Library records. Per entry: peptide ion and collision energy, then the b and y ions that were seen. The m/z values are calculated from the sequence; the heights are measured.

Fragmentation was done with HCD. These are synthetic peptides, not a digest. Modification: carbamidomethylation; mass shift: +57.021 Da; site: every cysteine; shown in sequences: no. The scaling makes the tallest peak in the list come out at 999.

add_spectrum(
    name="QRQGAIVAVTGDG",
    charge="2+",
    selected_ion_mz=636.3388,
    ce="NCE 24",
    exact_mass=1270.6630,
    peakList=[(191.066,271,"y2"),(248.088,115,"y3"),(349.135,966,"y4"),(377.222,157,"b7++"),(412.741,748,"b8++"),(448.204,291,"y5"),(462.275,589,"b9++"),(512.799,466,"b10++"),(519.241,305,"y6"),(598.823,370,"b12++"),(618.309,344,"y7"),(654.368,219,"b6"),(753.437,596,"b7"),(824.474,591,"b8"),(923.542,999,"b9"),(1024.590,103,"b10")]
)

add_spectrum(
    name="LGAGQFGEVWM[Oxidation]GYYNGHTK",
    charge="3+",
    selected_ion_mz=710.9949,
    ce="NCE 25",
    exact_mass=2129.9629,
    peakList=[(147.113,139,"y1"),(171.113,647,"b2"),(242.150,160,"b3"),(248.160,123,"y2"),(299.171,99,"b4"),(427.230,152,"b5"),(441.709,125,"y7++"),(442.241,107,"y4"),(470.220,139,"y8++"),(543.737,263,"y9++"),(556.284,233,"y5"),(574.298,103,"b6"),(636.777,350,"y10++"),(686.311,104,"y11++"),(719.347,511,"y6"),(750.832,49,"y12++"),(760.362,260,"b8"),(779.343,610,"y13++"),(852.877,616,"y14++"),(859.431,436,"b9"),(882.410,218,"y7"),(916.907,68,"y15++"),(939.432,999,"y8"),(945.417,440,"y16++"),(980.936,261,"y17++"),(1009.447,711,"y18++"),(1045.510,146,"b10"),(1086.467,394,"y9"),(1192.546,57,"b11"),(1249.567,89,"b12"),(1272.547,124,"y10")]
)

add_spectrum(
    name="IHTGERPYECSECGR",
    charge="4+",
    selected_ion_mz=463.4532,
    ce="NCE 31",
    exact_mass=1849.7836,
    peakList=[(175.119,117,"y1"),(196.589,43,"y3++"),(232.140,247,"y2"),(251.150,588,"b2"),(347.685,31,"b6++"),(352.198,83,"b3"),(361.845,11,"b9+++"),(392.171,999,"y3"),(396.212,19,"b7++"),(477.743,253,"b8++"),(521.214,303,"y4"),(538.262,40,"b5"),(542.265,310,"b9++"),(608.246,175,"y5"),(622.280,111,"b10++"),(665.796,51,"b11++"),(694.363,22,"b6"),(768.276,20,"y6"),(1083.522,16,"b9")]
)